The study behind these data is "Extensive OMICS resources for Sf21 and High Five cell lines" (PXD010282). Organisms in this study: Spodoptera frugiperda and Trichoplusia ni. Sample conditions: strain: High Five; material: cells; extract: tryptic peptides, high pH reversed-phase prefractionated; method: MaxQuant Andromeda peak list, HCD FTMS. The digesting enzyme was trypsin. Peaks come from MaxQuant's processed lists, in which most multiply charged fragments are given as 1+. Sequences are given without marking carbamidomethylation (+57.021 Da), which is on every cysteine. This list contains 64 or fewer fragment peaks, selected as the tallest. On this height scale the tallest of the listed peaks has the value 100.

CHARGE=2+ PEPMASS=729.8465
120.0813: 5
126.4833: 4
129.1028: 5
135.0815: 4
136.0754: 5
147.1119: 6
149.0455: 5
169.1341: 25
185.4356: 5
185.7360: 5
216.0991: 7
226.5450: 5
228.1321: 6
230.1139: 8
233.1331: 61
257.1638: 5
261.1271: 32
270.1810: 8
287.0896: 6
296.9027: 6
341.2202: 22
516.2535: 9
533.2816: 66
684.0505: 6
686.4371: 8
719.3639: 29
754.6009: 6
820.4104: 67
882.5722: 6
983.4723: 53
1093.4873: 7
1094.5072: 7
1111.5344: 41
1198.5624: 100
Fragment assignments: 533.28 is y(4), 719.36 is y(5) +W, 820.41 is y(6) +T, 983.47 is y(7) +Y, 1111.53 is y(8) +Q, 1198.56 is y(9) +S, 261.13 is b(2) +M(ox)L, 516.25 is y(4)-NH3, 1094.51 is y(8)-NH3, 233.13 is a(2), 216.10 is internal-SQ, 120.08 is Imm-F, 136.08 is Imm-Y
Likeliest peptide: M(ox)LSQYTWPNFR, probability 99%
Modifications: oxidation on M1 | Share of listed intensity explained: 75% | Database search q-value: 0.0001 | Neutral mass: 1457.678 Da